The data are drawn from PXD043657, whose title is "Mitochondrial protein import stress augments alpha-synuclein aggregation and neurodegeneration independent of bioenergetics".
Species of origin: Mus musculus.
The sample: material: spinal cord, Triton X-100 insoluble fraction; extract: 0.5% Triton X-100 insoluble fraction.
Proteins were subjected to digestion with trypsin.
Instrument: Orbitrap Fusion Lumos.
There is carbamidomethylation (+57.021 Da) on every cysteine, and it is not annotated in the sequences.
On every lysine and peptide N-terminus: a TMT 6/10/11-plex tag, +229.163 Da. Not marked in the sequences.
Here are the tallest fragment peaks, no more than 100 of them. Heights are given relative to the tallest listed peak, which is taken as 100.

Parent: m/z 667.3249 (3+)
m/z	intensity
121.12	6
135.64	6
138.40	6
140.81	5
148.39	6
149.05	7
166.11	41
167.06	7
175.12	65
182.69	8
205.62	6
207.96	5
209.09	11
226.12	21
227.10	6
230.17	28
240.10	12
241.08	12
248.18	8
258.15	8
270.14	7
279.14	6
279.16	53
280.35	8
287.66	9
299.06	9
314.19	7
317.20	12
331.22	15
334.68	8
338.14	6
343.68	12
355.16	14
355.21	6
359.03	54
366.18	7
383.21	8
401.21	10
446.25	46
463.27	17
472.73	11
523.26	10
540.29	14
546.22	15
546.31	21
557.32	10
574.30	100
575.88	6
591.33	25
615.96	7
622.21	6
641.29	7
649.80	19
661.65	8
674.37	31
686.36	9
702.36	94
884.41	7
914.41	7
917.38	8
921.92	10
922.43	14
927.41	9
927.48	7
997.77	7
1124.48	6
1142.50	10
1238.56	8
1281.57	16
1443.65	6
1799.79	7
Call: SEQQPQEEEEPERR, 99%
Monoisotopic mass: 1998.9446 Da; Explained intensity: 64%; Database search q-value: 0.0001; Protein: RalA-binding protein 1 (Ralbp1, Q62172); Residues: 601-614; Organism: Mus musculus; Residues whose order the peaks leave open: P5-Q6, P11-E12
Peak identities: y2^2 (166.11) | y1 (175.12) | internal-EP-18 (209.09) | internal-QP (226.12) | internal-EP (227.10) | tag ion (230.17) | y4^2 (279.16) | y2-17 (314.19) | b1 (317.20) | y2 (331.22) | y5-18^2 (334.68) | y5^2 (343.68) | internal-PQE (355.16) | internal-PER (383.21) | b2 (446.25) | y7^2 (472.73) | y4-17 (540.29) | a3 (546.31) | y4 (557.32) | b3 (574.30) | y10-17^2 (641.29) | y10^2 (649.80) | prec-17^3 (661.65) | a4 (674.37) | y5 (686.36) | b4 (702.36) | y7-17 (927.41) | b6 (927.48) | y10-17 (1281.57) | b10 (1443.65)